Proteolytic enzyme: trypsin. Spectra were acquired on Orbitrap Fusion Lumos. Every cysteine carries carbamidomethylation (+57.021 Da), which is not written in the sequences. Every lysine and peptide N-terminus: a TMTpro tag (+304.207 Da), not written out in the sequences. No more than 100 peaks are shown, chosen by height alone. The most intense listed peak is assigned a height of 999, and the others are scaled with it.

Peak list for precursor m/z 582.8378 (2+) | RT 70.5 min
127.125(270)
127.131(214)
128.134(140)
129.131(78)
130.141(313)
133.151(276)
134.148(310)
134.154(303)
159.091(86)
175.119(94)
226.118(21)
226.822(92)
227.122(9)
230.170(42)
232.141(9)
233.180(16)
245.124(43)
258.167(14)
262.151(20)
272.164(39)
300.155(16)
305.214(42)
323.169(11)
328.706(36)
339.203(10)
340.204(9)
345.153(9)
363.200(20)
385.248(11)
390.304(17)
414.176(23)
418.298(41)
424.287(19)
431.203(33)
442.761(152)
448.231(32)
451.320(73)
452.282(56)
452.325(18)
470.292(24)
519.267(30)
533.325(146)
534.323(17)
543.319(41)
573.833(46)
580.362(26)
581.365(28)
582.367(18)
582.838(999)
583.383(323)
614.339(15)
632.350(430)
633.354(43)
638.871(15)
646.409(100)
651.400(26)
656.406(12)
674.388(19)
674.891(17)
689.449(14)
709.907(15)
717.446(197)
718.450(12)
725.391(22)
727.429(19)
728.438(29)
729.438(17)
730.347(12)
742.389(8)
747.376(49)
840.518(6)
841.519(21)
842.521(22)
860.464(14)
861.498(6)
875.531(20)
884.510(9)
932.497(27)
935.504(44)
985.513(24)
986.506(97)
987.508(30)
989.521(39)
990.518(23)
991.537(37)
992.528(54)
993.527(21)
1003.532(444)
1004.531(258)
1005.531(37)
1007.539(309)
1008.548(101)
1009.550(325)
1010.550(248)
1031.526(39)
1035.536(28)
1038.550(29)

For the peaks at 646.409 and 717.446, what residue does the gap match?
Here the gap is 71.037, a match for alanine (A) with its residue mass of 71.037.

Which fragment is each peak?
127.13 -> tag reporter, 127.13 -> tag reporter, 128.13 -> tag reporter, 129.13 -> tag reporter, 130.14 -> tag reporter, 133.15 -> tag reporter, 134.15 -> tag reporter, 134.15 -> tag reporter, 159.09 -> imm. W, 175.12 -> y(1), 245.12 -> y(2)-NH3, 262.15 -> y(2), 300.16 -> internal-DLA, 305.21 -> tag ion, 345.15 -> internal-AWS, 390.30 -> a(1), 418.30 -> b(1), 431.20 -> y(3)-NH3, 448.23 -> y(3), 519.27 -> y(4), 533.33 -> b(2), 573.83 -> parent-H2O++, 582.84 -> parent++, 614.34 -> y(5)-H2O, 632.35 -> y(5), 633.35 -> y(5) isotope, 646.41 -> b(3), 689.45 -> a(4), 717.45 -> b(4), 718.45 -> b(4) isotope, 730.35 -> y(6)-NH3, 747.38 -> y(6)

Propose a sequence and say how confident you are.
IDLAWSR (0.98)